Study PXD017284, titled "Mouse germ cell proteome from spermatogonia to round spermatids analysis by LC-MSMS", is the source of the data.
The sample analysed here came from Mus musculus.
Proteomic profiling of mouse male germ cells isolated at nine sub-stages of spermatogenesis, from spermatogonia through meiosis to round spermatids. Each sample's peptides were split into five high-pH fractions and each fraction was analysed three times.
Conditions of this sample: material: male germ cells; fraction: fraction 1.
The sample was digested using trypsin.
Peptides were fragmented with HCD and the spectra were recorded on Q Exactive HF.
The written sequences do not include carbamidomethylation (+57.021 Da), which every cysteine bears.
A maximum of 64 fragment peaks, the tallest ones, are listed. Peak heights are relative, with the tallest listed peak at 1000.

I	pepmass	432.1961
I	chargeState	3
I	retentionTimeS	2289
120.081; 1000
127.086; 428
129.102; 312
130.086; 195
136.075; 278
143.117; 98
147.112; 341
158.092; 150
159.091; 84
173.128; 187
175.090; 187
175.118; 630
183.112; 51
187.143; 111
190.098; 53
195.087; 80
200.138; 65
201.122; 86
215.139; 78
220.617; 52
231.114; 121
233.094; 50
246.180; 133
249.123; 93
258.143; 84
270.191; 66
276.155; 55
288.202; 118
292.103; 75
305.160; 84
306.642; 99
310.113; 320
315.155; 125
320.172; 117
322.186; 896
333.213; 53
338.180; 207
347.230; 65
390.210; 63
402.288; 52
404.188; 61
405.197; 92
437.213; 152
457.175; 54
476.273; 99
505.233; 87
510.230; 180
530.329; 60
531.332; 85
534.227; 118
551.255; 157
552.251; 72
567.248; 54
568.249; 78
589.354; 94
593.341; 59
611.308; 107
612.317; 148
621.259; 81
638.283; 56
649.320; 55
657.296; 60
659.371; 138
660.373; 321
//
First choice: SIHGDFSNDFR
Confidence: near certain
Calculated monoisotopic mass: 1293.5738 Da | Precursor mass error: -5.7 ppm | Bonds covered: 8 of 10 | Species: Mus musculus | Residues the ladder does not order: S1-I2, G4-D5
Fragment annotation: 120.081 imm. F | 322.186 y2 | 175.118 y1 | 310.113 internal-HGD | 338.180 b3 | 173.128 a2 | 510.230 b5 | 551.255 y4 | 437.213 y3 | 158.092 y1-NH3 | 534.227 y4-NH3 | 320.172 b3-H2O | 201.122 b2 | 305.160 y2-NH3 | 621.259 y5-NH3 | 195.087 internal-HG | 657.296 b6 | 638.283 y5 | 183.112 b2-H2O